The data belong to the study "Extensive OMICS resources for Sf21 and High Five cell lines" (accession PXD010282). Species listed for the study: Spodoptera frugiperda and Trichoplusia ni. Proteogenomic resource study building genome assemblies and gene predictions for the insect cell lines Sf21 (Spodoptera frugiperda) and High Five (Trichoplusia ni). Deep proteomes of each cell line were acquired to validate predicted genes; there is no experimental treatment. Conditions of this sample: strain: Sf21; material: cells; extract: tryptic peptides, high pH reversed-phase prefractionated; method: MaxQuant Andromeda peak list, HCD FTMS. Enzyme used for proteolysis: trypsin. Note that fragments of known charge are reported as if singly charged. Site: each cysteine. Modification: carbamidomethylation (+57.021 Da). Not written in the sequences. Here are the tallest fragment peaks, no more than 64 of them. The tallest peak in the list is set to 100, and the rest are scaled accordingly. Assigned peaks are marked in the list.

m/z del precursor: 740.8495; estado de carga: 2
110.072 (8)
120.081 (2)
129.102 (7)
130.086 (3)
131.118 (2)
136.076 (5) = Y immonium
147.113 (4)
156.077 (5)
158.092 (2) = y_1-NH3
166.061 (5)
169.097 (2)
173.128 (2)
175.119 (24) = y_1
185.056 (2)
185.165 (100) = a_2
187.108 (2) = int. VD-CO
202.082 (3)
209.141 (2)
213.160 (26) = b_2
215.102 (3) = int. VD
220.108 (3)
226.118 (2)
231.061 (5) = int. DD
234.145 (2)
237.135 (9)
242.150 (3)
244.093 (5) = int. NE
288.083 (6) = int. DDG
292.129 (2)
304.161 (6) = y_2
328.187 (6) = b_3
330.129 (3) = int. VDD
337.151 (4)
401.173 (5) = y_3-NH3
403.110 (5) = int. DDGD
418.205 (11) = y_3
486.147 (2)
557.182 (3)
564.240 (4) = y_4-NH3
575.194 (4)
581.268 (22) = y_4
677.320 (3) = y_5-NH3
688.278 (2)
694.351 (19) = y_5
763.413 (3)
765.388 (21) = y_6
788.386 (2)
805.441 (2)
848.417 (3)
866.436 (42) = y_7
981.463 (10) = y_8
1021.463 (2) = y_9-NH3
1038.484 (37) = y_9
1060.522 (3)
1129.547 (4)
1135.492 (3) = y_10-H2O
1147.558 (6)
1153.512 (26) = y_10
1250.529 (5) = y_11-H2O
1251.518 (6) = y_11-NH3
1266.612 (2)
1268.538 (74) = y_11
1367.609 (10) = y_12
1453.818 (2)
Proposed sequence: IVDDGDTALYNER [almost certain, 99%]
Error: +0.2 ppm
Share of listed intensity explained: 82%
Bonds covered: 12 of 12
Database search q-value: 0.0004
Observed mass: 1479.684 Da